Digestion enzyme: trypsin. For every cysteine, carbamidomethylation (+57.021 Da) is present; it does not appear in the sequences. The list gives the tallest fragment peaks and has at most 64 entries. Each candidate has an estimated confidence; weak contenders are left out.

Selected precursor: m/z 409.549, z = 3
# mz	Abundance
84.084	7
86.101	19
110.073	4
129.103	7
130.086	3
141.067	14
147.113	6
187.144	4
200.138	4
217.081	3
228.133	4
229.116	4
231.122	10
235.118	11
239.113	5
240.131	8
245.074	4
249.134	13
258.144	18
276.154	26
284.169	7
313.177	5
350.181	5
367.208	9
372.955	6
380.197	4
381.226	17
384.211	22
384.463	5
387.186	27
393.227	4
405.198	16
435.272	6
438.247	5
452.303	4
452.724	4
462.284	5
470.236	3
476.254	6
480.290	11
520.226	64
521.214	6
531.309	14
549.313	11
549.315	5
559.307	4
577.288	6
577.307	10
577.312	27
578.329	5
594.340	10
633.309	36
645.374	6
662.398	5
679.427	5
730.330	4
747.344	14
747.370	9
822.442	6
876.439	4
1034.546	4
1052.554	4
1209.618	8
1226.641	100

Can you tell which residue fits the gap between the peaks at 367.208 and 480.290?
Taking the difference yields 113.082, in agreement with leucine or isoleucine (L/I), residue mass 113.084.

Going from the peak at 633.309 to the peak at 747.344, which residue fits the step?
A gap of 114.035 fits asparagine (N), residue mass 114.043.

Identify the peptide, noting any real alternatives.
KHTLNLDEEK - 0.99

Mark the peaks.
110.073 is imm(H), 129.103 is y1-H2O, 130.086 is y1-NH3, 147.113 is y1, 200.138 is internal-LN-CO, 217.081 is internal-DE-CO, 228.133 is internal-LN, 229.116 is internal-LD, 239.113 is internal-HT, 245.074 is internal-DE, 249.134 is b2-NH3, 258.144 is y2-H2O, 276.154 is y2, 350.181 is b3-NH3, 367.208 is b3, 387.186 is y3-H2O, 405.198 is y3, 452.303 is a4, 462.284 is b4-H2O, 476.254 is b8^2, 480.290 is b4, 520.226 is y4, 577.312 is b5-NH3, 594.340 is b5, 633.309 is y5, 730.330 is y6-NH3, 747.344 is y6, 822.442 is b7, 1226.641 is p

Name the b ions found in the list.
b3, b4, b5, b7 and b8.

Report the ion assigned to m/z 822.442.
The peak at m/z 822.442 comes from b7, that is, the first 7 residues (KHTLNLD), charge 1+.

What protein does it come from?
Oligoendopeptidase F, plasmid (pepF1, A0AAD1DBB7, Helicobacter pylori), residues 134 to 143 (not unique: other genes encoding it, 37).

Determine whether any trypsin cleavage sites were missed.
No cut occurred after K1, so the count is 1.